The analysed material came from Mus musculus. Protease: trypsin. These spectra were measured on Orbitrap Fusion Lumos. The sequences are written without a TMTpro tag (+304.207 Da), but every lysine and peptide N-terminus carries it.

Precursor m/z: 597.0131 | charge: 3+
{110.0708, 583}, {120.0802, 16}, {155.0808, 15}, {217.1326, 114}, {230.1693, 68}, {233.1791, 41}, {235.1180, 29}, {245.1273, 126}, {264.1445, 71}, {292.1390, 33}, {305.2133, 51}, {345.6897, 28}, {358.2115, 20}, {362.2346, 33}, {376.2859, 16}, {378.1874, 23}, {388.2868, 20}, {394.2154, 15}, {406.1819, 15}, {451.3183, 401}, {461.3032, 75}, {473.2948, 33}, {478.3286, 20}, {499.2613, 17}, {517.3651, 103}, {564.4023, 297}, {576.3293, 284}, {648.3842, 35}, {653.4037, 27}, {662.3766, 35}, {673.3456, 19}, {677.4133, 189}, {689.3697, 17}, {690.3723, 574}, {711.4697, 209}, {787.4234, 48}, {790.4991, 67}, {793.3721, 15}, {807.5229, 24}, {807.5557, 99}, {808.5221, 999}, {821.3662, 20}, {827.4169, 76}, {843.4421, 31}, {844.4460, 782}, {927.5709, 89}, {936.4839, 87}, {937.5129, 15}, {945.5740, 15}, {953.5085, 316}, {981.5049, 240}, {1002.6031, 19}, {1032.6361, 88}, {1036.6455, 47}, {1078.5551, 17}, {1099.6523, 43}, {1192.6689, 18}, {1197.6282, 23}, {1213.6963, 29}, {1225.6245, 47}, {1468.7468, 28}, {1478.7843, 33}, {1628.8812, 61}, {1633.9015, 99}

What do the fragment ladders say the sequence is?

The precursor, m/z 597.0131 with charge state 3+, has neutral mass 1788.017 Da.

y ions, from the C-terminus, starting at water plus a proton (19.018):
y1 451.3183: +432.3005 = K(+304.21)
y2 564.4023: +113.0840 = L/I
y3 711.4697: +147.0674 = F
y4 808.5221: +97.0524 = P
y5 945.5740: +137.0519 = H
y6 1002.6031: +57.0291 = G
y7 1099.6523: +97.0492 = P
y8 1213.6963: +114.0440 = N
Delta mass, final y ion to intact peptide (MH+): 575.33 = tentatively D + R, after taking off the terminal +304.21, order unknown

b series, N-terminal residue first, counted from a proton (1.007):
b1 362.2346: +361.2273 = G with the terminal +304.21
b2 461.3032: +99.0686 = V
b3 576.3293: +115.0261 = D
b4 690.3723: +114.0430 = N
b5 787.4234: +97.0511 = P
b6 844.4460: +57.0226 = G
b7 981.5049: +137.0589 = H
b8 1078.5551: +97.0502 = P
b9 1225.6245: +147.0694 = F
Step from the final b ion to the whole peptide (MH+ - H2O): 545.39 = tentatively K(+304.21) + L/I, order unknown

The matched sequence, GVDNPGHPFIK, has a theoretical mass of 1788.018 Da. Note that the steps do not separate L from I.

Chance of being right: 99%
Fragment ions: 110.07 is imm(H), 120.08 is imm(F), 155.08 is internal PG, 217.13 is internal PF-CO, 235.12 is internal HP, 245.13 is internal PF, 292.14 is internal PGH, 305.21 is cleaved tag, 358.21 is internal PFI, 362.23 is b1, 406.18 is internal NPGH, 451.32 is y1, 461.30 is b2, 473.29 is y5++, 564.40 is y2, 576.33 is b3, 662.38 is a4, 673.35 is b4-NH3, 690.37 is b4, 711.47 is y3, 787.42 is b5, 808.52 is y4, 827.42 is b6-NH3, 844.45 is b6, 945.57 is y5, 953.51 is a7, 981.50 is b7, 1002.60 is y6, 1078.56 is b8, 1099.65 is y7, 1197.63 is a9, 1213.70 is y8, 1225.62 is b9